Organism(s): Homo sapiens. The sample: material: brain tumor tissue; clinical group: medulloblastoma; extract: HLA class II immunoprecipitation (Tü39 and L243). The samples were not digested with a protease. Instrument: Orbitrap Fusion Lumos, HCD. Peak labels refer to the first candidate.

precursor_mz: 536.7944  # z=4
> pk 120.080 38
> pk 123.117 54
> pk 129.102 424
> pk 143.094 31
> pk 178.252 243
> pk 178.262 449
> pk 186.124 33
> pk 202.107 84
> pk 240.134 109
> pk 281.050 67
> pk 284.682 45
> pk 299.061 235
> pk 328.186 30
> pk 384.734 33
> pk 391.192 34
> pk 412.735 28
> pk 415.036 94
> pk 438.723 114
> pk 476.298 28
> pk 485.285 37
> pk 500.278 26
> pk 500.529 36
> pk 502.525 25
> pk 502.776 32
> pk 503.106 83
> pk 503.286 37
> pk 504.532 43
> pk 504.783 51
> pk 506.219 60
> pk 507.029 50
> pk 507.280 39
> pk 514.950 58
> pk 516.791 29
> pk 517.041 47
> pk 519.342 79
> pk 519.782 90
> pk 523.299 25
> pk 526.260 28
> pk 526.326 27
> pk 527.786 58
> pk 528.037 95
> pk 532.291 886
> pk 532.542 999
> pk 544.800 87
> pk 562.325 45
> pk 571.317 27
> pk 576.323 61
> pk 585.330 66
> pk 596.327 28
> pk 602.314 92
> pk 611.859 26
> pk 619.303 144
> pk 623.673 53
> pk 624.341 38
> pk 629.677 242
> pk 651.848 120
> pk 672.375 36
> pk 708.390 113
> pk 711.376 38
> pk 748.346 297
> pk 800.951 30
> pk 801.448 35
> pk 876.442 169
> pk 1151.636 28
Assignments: 186.124 = internal KG, 240.134 = b2-H2O, 328.186 = internal IVD, 391.192 = y3, 412.735 = b8-H2O^2, 438.723 = y7^2, 504.532 = y18^4, 504.783 = y18^4 isotope, 506.219 = y4, 519.782 = b10-H2O^2, 526.260 = b5-H2O, 532.291 = precursor-H2O^4, 532.542 = precursor-NH3^4, 544.800 = y9^2, 576.323 = b11-H2O^2, 585.330 = b11^2, 602.314 = y10^2, 619.303 = y5, 629.677 = y17^3, 651.848 = y11^2, 672.375 = y18^3, 708.390 = y12^2, 711.376 = b7-H2O, 748.346 = y6, 800.951 = y14^2, 801.448 = y14^2 isotope, 876.442 = y7, 1151.636 = b11-H2O
Likeliest peptide: EKGTQGKIVDLVKELDRDT, 99%
Calculated monoisotopic mass: 2143.1485 Da
Share of listed intensity explained: 59%
Bond coverage: 13 of 18
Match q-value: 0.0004
From protein: Alpha-1-antitrypsin (SERPINA1, P01009)
Position in protein: 186-204
Neutral mass: 2143.148 Da
Stretches of unproven order: G3-Q5, G6-K7, R17-T19